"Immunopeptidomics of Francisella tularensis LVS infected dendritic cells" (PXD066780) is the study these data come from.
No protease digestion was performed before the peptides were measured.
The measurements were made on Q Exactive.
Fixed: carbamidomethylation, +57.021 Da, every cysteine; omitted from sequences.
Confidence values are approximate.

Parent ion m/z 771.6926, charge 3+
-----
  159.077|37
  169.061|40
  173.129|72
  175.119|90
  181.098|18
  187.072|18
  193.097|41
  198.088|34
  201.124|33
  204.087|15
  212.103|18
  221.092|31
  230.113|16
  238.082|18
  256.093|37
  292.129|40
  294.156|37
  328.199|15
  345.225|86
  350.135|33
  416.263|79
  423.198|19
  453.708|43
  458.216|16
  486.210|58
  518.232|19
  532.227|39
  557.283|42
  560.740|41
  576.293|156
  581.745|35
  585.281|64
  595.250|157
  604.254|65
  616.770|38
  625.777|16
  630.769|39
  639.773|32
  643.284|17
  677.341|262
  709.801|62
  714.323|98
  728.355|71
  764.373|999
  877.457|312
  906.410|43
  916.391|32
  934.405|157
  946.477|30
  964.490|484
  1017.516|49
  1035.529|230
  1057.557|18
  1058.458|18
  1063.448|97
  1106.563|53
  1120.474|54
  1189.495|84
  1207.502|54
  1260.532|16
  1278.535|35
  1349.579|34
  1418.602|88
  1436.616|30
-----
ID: YQGHVEGYEGSAASISTCAGLR [99%]
Modified residues: only the fixed ones
Explained intensity: 92%
Bonds covered: 17 of 21
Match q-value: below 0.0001
Protein: Disintegrin and metalloproteinase domain-containing protein 8 (Adam8, Q05910)
Residues: 105-126
Residues whose order the peaks leave open: Y1-Q2, G3-H4, G7-Y8, G20-L21
Peak annotations: 764.373 (y(7)) | 964.490 (y(9)) | 877.457 (y(8)) | 677.341 (y(6)) | 1035.529 (y(10)) | 595.250 (b(11)-H2O²⁺) | 934.405 (b(8)) | 576.293 (y(5)) | 714.323 (b(6)) | 1063.448 (b(9)) | 175.119 (y(1)) | 1418.602 (b(14)-H2O) | 345.225 (y(3)) | 1189.495 (b(11)-H2O) | 416.263 (y(4)) | 173.129 (internal-SI-CO) | 604.254 (b(11)²⁺) | 585.281 (b(5)) | 709.801 (b(14)-H2O²⁺) | 486.210 (b(4)) | 1120.474 (b(10)) | 1207.502 (b(11)) | 1106.563 (y(11)) | 1017.516 (y(10)-H2O) | 906.410 (a(8)) | 557.283 (a(5)) | 193.097 (internal-GY-CO) | 560.740 (b(10)²⁺) | 169.061 (internal-EG-H2O) | 292.129 (b(2)) | 532.227 (b(9)²⁺) | 630.769 (b(12)-H2O²⁺) | 159.077 (internal-SA) | 294.156 (internal-GHV) | 1278.535 (b(12)) | 1349.579 (b(13)) | 350.135 (internal-EGY) | 201.124 (internal-SI) | 916.391 (b(8)-H2O) | 639.773 (b(12)²⁺) | 221.092 (internal-GY) | 946.477 (y(9)-H2O) | 1436.616 (b(14)) | 423.198 (internal-GHVE) | 187.072 (internal-EG) | 212.103 (internal-SAA-H2O) | 458.216 (a(4)) | 1260.532 (b(12)-H2O) | 230.113 (internal-SAA) | 328.199 (y(3)-NH3)